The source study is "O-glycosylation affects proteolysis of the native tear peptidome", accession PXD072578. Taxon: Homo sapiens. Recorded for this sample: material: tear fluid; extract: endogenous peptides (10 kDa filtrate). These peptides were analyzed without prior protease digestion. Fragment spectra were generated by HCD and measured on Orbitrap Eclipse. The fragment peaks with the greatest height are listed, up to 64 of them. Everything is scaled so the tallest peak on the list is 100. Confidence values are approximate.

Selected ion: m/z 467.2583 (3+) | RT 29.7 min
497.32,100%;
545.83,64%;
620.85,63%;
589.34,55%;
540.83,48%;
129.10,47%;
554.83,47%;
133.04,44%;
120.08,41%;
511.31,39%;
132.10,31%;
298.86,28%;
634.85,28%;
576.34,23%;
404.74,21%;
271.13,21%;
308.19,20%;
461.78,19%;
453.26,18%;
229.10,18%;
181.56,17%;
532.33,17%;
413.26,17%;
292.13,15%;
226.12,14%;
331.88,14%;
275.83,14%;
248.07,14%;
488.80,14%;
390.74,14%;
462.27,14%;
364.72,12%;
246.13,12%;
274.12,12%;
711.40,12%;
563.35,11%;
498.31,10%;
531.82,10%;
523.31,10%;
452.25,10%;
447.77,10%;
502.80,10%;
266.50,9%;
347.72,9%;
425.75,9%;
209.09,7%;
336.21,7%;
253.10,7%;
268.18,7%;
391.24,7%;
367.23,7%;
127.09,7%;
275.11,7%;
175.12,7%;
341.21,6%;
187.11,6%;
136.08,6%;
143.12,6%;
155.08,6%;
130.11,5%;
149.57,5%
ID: MRKVRGPPVSC(+57.02)I
Probability correct: 0.99
Error: -4.1 ppm
Matched intensity: 35%
Backbone bonds with an ion: 7 of 11
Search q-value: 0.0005
Precursor neutral mass: 1398.753 Da
Residues the ladder does not order: M1-R5
Fragment matches: 132.10 [y1], 133.04 [immonium C(cam)], 271.13 [b2-NH3], 274.12 [y2-H2O], 292.13 [y2], 336.21 [b5++], 364.72 [b6++], 404.74 [b7-NH3++], 413.26 [b7++], 453.26 [b8-NH3++], 461.78 [b8++], 502.80 [b9-NH3++], 511.31 [b9++], 545.83 [b10-H2O++], 554.83 [b10++], 634.85 [b11++], 711.40 [b6-NH3]